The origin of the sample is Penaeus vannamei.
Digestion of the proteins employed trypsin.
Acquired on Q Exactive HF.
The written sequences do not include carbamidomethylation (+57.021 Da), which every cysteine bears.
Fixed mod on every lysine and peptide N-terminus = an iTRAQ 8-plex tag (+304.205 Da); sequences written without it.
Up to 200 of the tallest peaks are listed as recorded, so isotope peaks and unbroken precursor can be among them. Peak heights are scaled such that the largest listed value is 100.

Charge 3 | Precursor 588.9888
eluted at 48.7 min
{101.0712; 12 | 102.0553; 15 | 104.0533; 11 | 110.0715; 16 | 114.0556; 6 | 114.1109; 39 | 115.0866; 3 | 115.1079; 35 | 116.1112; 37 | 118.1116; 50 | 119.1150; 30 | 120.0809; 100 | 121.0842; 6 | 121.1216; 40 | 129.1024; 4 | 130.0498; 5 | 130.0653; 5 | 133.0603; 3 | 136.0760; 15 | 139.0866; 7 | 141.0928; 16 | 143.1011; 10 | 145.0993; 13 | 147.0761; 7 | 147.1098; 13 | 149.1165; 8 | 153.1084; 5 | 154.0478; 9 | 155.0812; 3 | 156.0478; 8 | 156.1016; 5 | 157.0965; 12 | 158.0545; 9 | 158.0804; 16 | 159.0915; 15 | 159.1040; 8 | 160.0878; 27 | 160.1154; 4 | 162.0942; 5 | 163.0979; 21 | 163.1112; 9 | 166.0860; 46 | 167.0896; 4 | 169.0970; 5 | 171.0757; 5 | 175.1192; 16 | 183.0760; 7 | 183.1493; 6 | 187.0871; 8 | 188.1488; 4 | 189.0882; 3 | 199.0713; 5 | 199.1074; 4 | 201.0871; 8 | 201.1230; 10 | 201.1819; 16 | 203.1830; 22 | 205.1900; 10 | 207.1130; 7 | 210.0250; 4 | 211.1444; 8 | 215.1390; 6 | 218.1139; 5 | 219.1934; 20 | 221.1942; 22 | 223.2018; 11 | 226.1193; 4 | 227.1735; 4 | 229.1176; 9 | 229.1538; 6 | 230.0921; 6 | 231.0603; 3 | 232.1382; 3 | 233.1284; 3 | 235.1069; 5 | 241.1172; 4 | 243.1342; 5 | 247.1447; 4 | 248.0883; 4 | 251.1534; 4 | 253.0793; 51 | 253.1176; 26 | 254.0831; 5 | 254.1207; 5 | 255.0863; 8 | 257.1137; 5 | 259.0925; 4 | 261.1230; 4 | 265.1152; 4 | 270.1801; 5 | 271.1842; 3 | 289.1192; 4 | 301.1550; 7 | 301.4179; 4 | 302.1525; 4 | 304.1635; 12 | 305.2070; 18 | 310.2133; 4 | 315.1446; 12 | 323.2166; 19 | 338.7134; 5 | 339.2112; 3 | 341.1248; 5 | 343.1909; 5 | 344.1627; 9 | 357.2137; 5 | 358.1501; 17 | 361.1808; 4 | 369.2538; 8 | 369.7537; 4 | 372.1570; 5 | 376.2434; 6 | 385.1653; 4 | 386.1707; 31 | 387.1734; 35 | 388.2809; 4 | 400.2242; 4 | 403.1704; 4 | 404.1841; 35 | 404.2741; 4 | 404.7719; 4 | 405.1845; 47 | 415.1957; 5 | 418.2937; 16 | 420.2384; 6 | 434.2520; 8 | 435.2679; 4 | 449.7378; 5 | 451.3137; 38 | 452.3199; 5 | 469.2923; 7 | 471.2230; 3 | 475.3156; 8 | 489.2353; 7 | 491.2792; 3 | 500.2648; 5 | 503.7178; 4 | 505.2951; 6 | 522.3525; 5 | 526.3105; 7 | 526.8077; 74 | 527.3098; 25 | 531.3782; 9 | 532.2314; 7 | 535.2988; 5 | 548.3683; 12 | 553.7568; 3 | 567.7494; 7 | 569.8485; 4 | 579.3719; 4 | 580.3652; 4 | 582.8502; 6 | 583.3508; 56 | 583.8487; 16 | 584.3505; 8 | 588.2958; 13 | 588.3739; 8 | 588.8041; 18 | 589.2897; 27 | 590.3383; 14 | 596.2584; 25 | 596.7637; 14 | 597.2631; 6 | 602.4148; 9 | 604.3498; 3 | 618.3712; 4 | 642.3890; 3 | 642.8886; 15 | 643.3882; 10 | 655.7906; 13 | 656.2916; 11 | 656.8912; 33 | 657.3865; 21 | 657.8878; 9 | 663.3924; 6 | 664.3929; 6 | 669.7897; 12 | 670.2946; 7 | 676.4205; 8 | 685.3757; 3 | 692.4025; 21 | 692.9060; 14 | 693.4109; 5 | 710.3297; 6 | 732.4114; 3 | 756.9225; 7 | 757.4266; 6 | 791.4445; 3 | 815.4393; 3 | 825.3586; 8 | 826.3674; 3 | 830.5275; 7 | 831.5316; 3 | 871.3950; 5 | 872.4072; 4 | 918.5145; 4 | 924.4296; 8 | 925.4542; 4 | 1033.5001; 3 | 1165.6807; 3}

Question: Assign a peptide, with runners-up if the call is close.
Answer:
#1 KAEDLFAESF (0.99)

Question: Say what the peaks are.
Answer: 166.09 [y1 +F], 253.12 [y2 +S], 369.25 [b1(2+) +K], 404.77 [b2(2+) +A], 469.29 [b3(2+) +E], 526.81 [b4(2+) +D], 1165.68 [b5 +L], 583.35 [b5(2+)], 656.89 [b6(2+) +F], 692.40 [b7(2+) +A], 756.92 [b8(2+) +E], 235.11 [y2-H2O], 791.44 [b9-H2O(2+)], 102.06 [imm E], 114.11 [tag reporter], 115.11 [tag reporter], 116.11 [tag reporter], 118.11 [tag reporter], 119.12 [tag reporter], 121.12 [tag reporter], 167.09 [y1+i], 254.12 [y2+i], 369.75 [b1(2+)+i], 527.31 [b4(2+)+i], 583.85 [b5(2+)+i], 584.35 [b5(2+)+2i], 692.91 [b7(2+)+i], 693.41 [b7(2+)+2i], 757.43 [b8(2+)+i]